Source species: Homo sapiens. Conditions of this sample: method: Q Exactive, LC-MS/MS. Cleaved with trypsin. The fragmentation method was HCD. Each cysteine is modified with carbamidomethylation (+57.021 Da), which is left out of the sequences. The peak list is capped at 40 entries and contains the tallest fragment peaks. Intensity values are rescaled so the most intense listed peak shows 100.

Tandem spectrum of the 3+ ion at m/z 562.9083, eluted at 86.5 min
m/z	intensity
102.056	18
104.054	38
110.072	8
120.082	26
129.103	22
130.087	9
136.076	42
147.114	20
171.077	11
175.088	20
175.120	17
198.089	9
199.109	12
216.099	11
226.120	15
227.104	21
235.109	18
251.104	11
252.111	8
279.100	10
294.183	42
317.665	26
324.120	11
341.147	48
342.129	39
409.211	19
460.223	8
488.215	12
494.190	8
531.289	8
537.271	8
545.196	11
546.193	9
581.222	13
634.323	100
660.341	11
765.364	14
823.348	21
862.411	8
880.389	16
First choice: YDNTSPEDMPQDFK
Posterior probability: 99%
Other contenders: -
Elemental formula: C72H103N17O28S | Matched intensity: 80% | Protein match: Solute carrier organic anion transporter family member 2B1 (SLCO2B1, O94956) | Location: 144-157 | Observed mass: 1685.703 Da | Order not fixed by the main ion series: Y1-D2, N3-T4, P6-E7
Fragment matches:
mz,ion
102.056,imm. E
104.054,imm. M
120.082,imm. F
129.103,y1-H2O
130.087,y1-NH3
136.076,imm. Y
147.114,y1
198.089,int NT-H2O
199.109,int PE-CO
216.099,int NT
226.120,int PQ
227.104,int PE
251.104,a2
279.100,b2
294.183,y2
317.665,y5++
324.120,int PED-H2O
341.147,int PQD
342.129,int PED
409.211,y3
488.215,int PQDF
494.190,b4
537.271,y4
581.222,b5
634.323,y5
765.364,y6
880.389,y7